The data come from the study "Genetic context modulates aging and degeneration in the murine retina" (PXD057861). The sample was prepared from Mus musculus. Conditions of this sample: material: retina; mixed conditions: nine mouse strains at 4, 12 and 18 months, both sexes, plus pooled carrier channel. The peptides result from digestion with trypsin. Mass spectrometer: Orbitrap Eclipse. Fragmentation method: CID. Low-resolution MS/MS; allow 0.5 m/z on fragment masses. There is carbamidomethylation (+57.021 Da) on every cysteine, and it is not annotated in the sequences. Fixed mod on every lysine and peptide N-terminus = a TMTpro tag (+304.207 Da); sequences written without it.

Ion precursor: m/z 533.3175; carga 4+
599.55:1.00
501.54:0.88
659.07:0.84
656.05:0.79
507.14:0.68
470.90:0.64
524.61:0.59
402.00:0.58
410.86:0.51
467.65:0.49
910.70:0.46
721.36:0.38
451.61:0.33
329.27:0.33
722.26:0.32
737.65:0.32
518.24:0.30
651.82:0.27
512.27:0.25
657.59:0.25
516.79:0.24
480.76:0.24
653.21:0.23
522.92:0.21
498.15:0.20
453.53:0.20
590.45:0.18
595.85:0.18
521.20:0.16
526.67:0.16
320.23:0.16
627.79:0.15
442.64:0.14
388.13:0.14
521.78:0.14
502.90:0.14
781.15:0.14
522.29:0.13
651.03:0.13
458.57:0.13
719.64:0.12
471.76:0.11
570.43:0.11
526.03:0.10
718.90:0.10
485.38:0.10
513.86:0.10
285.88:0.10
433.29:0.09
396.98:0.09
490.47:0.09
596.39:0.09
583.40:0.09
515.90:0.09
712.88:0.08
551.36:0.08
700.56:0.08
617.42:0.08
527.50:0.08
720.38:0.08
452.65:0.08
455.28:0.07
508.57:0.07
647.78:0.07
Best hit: QHSYIEQGKK
ID confidence: high, 99%
Calculated monoisotopic mass: 2129.2415 Da
Mass error: -0.3 ppm
Explained intensity: 32%
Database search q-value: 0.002
Source protein: Transcriptional repressor CTCF (Ctcf, Q61164)
Taxon: Mus musculus
Stretches of unproven order: E6-Q7, G8-K9
Fragment annotation: 285.88 -> b2²⁺; 329.27 -> b3²⁺; 410.86 -> b4²⁺; 433.29 -> b1; 451.61 -> y1; 452.65 -> y1 iso1; 467.65 -> b5²⁺; 470.90 -> y3²⁺; 570.43 -> b2; 595.85 -> b7²⁺; 599.55 -> y5²⁺; 656.05 -> y6²⁺; 737.65 -> y7²⁺; 781.15 -> y8²⁺